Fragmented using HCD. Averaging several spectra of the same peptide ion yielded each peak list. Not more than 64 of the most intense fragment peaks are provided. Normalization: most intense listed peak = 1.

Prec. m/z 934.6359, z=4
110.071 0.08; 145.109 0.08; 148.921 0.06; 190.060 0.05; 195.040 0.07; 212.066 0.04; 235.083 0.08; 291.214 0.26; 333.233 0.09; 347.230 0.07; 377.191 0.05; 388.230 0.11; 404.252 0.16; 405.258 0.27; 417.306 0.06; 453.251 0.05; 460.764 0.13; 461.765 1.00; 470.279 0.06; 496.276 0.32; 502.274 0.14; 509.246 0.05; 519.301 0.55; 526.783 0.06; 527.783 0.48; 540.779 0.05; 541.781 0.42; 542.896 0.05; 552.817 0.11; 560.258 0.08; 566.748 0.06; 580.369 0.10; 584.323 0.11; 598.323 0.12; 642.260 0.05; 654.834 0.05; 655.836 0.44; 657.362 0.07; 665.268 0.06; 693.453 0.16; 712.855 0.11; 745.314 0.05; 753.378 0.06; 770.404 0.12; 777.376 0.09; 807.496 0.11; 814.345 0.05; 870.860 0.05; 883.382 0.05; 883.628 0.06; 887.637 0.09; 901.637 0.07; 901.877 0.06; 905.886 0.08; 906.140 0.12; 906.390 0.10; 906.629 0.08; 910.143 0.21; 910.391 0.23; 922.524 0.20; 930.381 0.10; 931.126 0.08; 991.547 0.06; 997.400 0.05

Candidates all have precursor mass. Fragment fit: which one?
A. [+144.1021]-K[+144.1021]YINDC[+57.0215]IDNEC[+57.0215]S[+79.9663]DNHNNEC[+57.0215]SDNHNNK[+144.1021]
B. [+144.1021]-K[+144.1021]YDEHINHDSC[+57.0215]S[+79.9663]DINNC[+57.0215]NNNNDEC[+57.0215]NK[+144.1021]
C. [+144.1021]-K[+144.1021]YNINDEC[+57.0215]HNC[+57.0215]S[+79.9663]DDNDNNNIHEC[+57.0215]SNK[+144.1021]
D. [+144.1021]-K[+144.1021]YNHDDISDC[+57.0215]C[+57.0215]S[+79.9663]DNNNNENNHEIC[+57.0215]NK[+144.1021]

Candidate A, [+144.1021]-K[+144.1021]YINDC[+57.0215]IDNEC[+57.0215]S[+79.9663]DNHNNEC[+57.0215]SDNHNNK[+144.1021]. Totals of matched b and y ions: 21 for A, 4 for B, 6 for C and 4 for D.

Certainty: probable, 90%
Other candidates: [+144.1021]-K[+144.1021]YINDC[+57.0215]IDNEC[+57.0215]SDNHNNEC[+57.0215]S[+79.9663]DNHNNK[+144.1021] - unlikely, 5%
Interpreted peaks for the first candidate: y_1 at 291.214, y_2 at 405.258, y_3 at 519.301, y_5 at 770.404, y_8++ at 566.748, y_11++ at 745.314, y_12+++ at 542.896, y_13++ at 870.860, b_1 at 417.306, b_2 at 580.369, b_3 at 693.453, b_3++ at 347.230, b_4 at 807.496, b_4++ at 404.252, b_5 at 922.524, b_5++ at 461.765, b_6++ at 541.781, b_7++ at 598.323, b_8++ at 655.836, b_9++ at 712.855, b_10++ at 777.376, y_2-NH3 at 388.230, y_3-NH3 at 502.274, y_5-NH3 at 753.378, y_5-NH3++ at 377.191, b_5-NH3++ at 453.251, precursor-H3PO4++++ at 910.143, precursor-NH3++++ at 930.381, H immonium at 110.071, tag ion at 145.109, precursor-H3PO4++++ isotope at 910.391